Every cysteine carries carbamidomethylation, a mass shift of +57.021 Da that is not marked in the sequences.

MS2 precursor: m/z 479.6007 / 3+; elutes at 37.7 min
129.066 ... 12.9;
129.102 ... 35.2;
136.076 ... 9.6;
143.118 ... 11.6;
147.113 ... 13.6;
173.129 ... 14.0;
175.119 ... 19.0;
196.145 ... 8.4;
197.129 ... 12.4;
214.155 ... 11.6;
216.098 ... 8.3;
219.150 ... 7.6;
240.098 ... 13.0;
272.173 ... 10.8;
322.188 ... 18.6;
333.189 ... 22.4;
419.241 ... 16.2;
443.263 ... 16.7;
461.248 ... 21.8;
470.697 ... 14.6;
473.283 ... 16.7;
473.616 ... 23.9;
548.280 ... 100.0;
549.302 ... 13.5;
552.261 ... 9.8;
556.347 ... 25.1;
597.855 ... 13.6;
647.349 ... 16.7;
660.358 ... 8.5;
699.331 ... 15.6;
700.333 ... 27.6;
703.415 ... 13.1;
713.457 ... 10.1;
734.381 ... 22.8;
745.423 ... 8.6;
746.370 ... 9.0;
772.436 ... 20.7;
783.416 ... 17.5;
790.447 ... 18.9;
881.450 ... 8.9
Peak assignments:
175.12 → y1
333.19 → y3
461.25 → y4
548.28 → y5
647.35 → y6
734.38 → y7
881.45 → y8
443.26 → b4
556.35 → b5
703.42 → b6
790.45 → b7
772.44 → b7-H2O
216.10 → internal SQ
Proposed peptide: KSQVLFSVSQSAR [0.99]
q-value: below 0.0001; Measured neutral mass: 1435.780 Da; Order not shown by the fragments: K1-V4, S11-A12

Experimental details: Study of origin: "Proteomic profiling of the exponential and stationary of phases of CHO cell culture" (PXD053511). The sample under study is from Cricetulus griseus. Sample details: strain: CHO-K1GS (non-antibody producing); material: cell pellet; medium: CD FortiCHO with 4 mM L-glutamine; treatment: cycloheximide before harvest; dose: 100 µg/ml for 5 min; time: 96 h (exponential phase). Proteins were subjected to digestion with trypsin. The instrument in this experiment was Orbitrap Eclipse; ions were fragmented by HCD.